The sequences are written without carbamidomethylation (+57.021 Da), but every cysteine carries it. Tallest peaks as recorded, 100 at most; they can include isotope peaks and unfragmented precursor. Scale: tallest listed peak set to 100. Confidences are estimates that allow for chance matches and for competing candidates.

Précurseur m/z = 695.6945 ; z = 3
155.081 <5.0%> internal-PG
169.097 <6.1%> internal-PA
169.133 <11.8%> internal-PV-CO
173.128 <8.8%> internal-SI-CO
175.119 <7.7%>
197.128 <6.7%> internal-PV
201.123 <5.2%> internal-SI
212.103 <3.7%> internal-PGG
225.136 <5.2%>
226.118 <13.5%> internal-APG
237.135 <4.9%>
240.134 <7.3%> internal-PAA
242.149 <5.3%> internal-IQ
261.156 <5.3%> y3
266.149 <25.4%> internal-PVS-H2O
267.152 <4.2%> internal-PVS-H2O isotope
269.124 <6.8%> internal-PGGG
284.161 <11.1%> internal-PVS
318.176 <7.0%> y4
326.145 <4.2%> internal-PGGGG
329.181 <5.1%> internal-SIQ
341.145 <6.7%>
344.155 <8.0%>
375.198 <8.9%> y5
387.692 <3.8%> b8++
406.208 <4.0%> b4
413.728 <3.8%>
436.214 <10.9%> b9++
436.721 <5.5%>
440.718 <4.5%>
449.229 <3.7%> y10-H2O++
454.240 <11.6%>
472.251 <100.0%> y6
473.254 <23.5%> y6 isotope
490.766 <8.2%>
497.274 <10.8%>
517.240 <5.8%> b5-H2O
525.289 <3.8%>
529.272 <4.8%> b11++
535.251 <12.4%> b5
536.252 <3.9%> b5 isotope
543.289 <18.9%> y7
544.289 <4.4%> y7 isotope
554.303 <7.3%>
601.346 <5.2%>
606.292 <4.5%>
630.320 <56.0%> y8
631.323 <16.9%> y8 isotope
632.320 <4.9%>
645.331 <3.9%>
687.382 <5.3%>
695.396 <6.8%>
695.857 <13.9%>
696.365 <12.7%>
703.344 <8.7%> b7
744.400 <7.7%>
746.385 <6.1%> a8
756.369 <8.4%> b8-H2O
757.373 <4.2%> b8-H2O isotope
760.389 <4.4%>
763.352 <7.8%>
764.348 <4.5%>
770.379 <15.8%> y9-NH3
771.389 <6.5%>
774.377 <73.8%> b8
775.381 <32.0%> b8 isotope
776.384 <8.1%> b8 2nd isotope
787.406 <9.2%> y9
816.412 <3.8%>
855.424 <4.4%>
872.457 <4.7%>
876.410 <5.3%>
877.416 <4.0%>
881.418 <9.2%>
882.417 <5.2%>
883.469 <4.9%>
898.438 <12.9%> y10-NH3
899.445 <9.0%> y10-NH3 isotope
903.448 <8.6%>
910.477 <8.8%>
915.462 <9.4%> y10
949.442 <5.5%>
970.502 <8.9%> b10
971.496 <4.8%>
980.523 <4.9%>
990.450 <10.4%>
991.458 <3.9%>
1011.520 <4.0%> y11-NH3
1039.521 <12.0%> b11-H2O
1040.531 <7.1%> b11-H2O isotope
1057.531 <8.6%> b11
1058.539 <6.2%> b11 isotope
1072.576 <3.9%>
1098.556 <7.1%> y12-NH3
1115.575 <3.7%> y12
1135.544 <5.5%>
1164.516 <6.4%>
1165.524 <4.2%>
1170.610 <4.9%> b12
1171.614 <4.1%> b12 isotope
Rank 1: GGYKEPAAPVSIQR(+0.98)SAPGGGGK
Assignment confidence: 0.99
Other candidates: none
Modified residues: citrullination on R14
Formula: C90H145N27O30
Error: -1.6 ppm
Organism: Homo sapiens
Measured neutral mass: 2084.062 Da
Order not shown by the fragments: G1-K4, P6-A7, G20-K22

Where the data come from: Material from Homo sapiens was analysed. Sample details: material: colon mucosa biopsy; clinical group: rheumatoid arthritis, gastrointestinal healthy; method: label-free LC-MS/MS, Q Exactive Plus, positive DDA. Fragmented by HCD.